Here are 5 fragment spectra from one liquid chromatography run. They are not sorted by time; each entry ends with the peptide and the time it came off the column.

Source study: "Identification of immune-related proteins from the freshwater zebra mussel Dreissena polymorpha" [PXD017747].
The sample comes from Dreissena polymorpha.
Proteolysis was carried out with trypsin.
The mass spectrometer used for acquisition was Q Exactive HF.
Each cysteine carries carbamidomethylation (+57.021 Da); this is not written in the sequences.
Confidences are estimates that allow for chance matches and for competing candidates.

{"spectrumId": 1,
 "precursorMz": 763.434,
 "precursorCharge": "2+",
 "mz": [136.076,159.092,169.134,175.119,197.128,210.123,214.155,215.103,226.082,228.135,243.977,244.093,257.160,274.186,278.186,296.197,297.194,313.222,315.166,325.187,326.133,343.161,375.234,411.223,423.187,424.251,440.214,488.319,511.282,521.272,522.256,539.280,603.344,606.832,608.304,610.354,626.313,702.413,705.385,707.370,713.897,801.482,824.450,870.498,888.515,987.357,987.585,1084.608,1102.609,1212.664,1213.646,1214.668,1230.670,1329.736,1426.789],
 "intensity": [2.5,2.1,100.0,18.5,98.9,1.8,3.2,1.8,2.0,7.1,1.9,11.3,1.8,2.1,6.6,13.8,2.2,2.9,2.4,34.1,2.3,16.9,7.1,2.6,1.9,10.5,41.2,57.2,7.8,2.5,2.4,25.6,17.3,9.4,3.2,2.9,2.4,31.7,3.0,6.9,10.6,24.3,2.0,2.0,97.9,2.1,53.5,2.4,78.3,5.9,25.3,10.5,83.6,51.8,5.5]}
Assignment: VPVQDVSVVDLTVR
Reliability: secure
Other contenders: n/a
Annotation:
  169.134 a2
  175.119 y1
  197.128 b2
  215.103 internal DV
  228.135 internal VQ
  244.093 internal QD
  257.160 y2-17
  274.186 y2
  278.186 b3-18
  296.197 b3
  325.187 internal PVQ
  343.161 internal VQD
  375.234 y3
  424.251 b4
  440.214 internal PVQD
  488.319 y4
  521.272 b5-18
  522.256 b5-17
  539.280 b5
  603.344 y5
  606.832 y11-18^2
  626.313 internal PVQDVS
  702.413 y6
  705.385 y13-17^2
  707.370 b7-18
  713.897 y13^2
  801.482 y7
  824.450 b8
  870.498 y8-18
  888.515 y8
  987.585 y9
  1084.608 y10-18
  1102.609 y10
  1212.664 y11-18
  1213.646 y11-17
  1230.670 y11
  1329.736 y12
  1426.789 y13
Recorded at 68.7 min

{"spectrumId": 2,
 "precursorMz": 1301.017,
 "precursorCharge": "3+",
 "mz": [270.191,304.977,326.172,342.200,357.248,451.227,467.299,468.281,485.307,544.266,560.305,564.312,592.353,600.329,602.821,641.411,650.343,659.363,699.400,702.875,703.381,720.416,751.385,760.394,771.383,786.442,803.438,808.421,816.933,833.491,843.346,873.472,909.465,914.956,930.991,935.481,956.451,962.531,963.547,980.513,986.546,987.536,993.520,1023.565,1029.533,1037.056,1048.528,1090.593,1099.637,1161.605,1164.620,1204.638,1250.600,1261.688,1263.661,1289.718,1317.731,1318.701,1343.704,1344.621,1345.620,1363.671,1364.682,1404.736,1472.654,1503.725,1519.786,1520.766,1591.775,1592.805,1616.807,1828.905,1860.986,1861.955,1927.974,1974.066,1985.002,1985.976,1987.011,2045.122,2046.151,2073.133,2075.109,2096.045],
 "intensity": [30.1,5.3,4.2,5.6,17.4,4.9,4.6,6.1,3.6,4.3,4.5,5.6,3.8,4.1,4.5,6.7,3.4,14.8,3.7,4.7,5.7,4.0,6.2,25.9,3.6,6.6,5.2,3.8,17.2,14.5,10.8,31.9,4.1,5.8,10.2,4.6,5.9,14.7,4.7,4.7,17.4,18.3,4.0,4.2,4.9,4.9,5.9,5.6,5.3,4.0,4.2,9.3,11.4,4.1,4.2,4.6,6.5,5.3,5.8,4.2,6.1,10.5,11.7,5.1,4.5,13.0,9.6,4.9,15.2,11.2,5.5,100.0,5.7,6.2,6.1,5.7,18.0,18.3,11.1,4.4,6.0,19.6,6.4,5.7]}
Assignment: RLPPQQIEQNLSDLIDLVPDLCDELLSSVDQPLK
Reliability: secure
Other contenders: n/a
Annotation:
  270.191 b2
  326.172 internal PDL
  342.200 internal DLI
  357.248 y3
  451.227 internal PPQQ
  467.299 y4-18
  468.281 y4-17
  485.307 y4
  564.312 internal PPQQI
  592.353 b5
  600.329 y5
  602.821 b10^2
  659.363 b11^2
  699.400 y6
  702.875 b12^2
  703.381 b6-17
  720.416 b6
  751.385 b13-18^2
  760.394 b13^2
  786.442 y7
  808.421 b14-17^2
  816.933 b14^2
  833.491 b7
  873.472 y8
  914.956 y16^2
  930.991 b16^2
  962.531 b8
  986.546 y9
  987.536 b17^2
  1037.056 b18^2
  1090.593 b9
  1099.637 y10
  1204.638 b10
  1317.731 b11
  1343.704 y12
  1404.736 b12
  1503.725 y13
  1519.786 b13
  1592.805 b28-18^2
  1616.807 y14
  1828.905 y16
  1860.986 b16
  1927.974 y17
  1974.066 b17
  2045.122 a18
  2073.133 b18
Recorded at 90.5 min

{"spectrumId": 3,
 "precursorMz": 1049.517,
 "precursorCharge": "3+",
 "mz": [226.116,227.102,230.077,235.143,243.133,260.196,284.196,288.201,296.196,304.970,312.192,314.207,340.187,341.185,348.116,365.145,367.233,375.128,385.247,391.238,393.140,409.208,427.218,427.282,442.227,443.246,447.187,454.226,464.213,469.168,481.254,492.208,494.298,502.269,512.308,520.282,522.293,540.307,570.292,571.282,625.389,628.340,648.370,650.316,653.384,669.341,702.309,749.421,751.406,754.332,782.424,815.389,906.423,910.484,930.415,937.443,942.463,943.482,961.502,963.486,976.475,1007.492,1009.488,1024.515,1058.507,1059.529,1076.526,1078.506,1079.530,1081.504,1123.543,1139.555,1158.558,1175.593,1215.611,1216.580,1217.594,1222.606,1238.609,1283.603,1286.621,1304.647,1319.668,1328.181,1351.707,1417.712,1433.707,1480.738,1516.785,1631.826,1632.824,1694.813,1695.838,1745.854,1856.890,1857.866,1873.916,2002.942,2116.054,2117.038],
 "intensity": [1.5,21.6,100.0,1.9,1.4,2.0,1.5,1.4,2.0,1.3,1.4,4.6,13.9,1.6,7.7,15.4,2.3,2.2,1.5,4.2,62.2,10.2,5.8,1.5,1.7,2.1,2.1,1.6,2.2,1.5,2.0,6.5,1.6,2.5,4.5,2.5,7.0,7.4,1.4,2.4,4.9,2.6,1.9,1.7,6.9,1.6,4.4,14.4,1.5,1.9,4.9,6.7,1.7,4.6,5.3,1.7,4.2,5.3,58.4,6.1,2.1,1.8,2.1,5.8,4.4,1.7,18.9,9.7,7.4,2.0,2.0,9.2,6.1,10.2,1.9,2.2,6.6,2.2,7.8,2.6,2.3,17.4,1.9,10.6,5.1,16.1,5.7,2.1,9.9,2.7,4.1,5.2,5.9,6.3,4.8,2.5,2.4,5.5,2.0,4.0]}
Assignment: DNYVPEISLLEQNDVIEVDPDTKEMLK
Reliability: secure
Other contenders: n/a
Annotation:
  227.102 internal PE
  230.077 b2
  243.133 internal EI
  260.196 y2
  296.196 internal ISL-18
  314.207 internal ISL
  340.187 internal PEI
  365.145 a3
  375.128 b3-18
  391.238 y3
  393.140 b3
  427.218 internal PEIS
  442.227 internal NDVI
  443.246 internal EISL
  464.213 a4
  481.254 y8^2
  492.208 b4
  502.269 y4-18
  520.282 y4
  648.370 y5
  653.384 internal PEISLL
  702.309 internal PDTKEM
  749.421 y6
  943.482 y8-18
  961.502 y8
  1058.507 y18^2
  1076.526 y9
  1158.558 y10-17
  1175.593 y10
  1286.621 y11-18
  1304.647 y11
  1319.668 y23-17^2
  1328.181 y23^2
  1417.712 y12
  1516.785 y13
  1631.826 y14
  1632.824 y14 M+1
  1745.854 y15
  1856.890 y16-17
  1873.916 y16
  2002.942 y17
  2116.054 y18
Recorded at 81.3 min

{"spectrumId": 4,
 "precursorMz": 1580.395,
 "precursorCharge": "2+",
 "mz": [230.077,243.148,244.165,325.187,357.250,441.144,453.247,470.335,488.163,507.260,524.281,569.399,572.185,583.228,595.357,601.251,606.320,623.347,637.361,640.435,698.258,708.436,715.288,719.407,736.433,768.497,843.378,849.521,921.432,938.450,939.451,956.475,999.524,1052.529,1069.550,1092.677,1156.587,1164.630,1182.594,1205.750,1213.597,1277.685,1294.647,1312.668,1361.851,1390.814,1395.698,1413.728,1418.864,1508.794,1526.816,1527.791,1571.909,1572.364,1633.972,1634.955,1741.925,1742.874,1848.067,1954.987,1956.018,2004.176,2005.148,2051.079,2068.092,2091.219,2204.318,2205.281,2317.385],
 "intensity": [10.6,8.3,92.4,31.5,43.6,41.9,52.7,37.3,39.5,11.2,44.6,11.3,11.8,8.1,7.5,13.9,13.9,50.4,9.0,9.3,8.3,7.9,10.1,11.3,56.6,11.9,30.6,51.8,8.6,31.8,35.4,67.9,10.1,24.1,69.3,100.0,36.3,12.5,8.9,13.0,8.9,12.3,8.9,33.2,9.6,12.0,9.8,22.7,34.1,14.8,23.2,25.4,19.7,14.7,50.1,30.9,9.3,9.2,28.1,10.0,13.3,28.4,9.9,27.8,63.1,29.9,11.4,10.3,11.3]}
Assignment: NDEELNKLLSGVTISQGGVLPNIQAVLLPK
Reliability: probable
Other contenders: n/a
Annotation:
  230.077 b2
  244.165 y2
  325.187 internal LPN
  357.250 y3
  453.247 internal PNIQ
  470.335 y4
  488.163 b4
  524.281 internal PNIQA
  569.399 y5
  583.228 b5-18
  601.251 b5
  623.347 internal PNIQAV
  640.435 y6
  698.258 b6-17
  715.288 b6
  768.497 y7
  843.378 b7
  938.450 b8-18
  939.451 b8-17
  956.475 b8
  1052.529 b9-17
  1069.550 b9
  1092.677 y10
  1156.587 b10
  1205.750 y11
  1213.597 b11
  1294.647 b12-18
  1312.668 b12
  1361.851 y13
  1395.698 b13-18
  1413.728 b13
  1418.864 y14
  1508.794 b14-18
  1526.816 b14
  1633.972 y16
  1741.925 b16
  1848.067 y18
  1954.987 b19
  2004.176 y20
  2051.079 b20-17
  2068.092 b20
  2091.219 y21
  2204.318 y22
  2317.385 y23
Recorded at 87.0 min

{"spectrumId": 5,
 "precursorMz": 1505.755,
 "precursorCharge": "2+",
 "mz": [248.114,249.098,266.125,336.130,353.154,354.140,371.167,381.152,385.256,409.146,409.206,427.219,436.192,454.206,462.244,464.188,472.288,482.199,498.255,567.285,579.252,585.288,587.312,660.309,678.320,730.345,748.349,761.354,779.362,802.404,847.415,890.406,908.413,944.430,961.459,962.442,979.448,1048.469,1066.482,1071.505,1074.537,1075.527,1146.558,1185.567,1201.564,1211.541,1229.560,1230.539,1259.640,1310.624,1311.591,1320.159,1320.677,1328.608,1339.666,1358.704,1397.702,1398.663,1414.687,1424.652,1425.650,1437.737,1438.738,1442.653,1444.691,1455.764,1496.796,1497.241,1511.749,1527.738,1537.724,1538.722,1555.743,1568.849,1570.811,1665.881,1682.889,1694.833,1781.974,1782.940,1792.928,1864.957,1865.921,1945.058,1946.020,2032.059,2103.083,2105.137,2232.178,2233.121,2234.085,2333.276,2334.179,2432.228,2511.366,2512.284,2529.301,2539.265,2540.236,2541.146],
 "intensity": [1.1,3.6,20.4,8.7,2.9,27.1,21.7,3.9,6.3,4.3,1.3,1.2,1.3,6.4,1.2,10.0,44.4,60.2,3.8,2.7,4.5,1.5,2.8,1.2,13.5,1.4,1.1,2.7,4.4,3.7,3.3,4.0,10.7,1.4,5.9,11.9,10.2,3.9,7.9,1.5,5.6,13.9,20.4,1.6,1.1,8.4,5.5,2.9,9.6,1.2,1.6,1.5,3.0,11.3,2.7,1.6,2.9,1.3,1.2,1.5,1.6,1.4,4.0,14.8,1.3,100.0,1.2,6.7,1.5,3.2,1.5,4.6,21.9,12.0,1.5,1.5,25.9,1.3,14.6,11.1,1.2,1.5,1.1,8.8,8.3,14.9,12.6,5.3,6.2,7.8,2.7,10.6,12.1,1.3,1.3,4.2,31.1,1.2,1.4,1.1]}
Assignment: TDHQPVTEASYVNIPVIALCNTDSPLR
Reliability: secure
Other contenders: n/a
Annotation:
  266.125 internal HQ
  336.130 b3-18
  354.140 b3
  381.152 internal DHQ
  385.256 y3
  427.219 internal PVTE
  454.206 a4
  462.244 internal HQPV
  464.188 b4-18
  472.288 y4
  482.199 b4
  498.255 internal PVTEA
  579.252 b5
  585.288 internal PVTEAS
  587.312 y5
  660.309 b6-18
  678.320 b6
  761.354 b7-18
  779.362 b7
  802.404 y7
  890.406 b8-18
  908.413 b8
  944.430 y8-18
  962.442 y8
  979.448 b9
  1048.469 b10-18
  1066.482 b10
  1075.527 y9
  1146.558 y10
  1211.541 b11-18
  1229.560 b11
  1259.640 y11
  1311.591 b12-17
  1320.677 y24-17^2
  1328.608 b12
  1358.704 y12
  1397.702 y25^2
  1424.652 b13-18
  1425.650 b13-18 M+1
  1437.737 y13-18
  1438.738 y13-17
  1442.653 b13
  1455.764 y13
  1497.241 precursor-17^2
  1527.738 a14
  1537.724 b14-18
  1538.722 b14-17
  1555.743 b14
  1568.849 y14
  1665.881 y15-17
  1682.889 y15
  1781.974 y16
  1864.957 b17
  2032.059 y18
  2103.083 y19
  2432.228 y22
  2512.284 y23-17
  2529.301 y23
Recorded at 77.4 min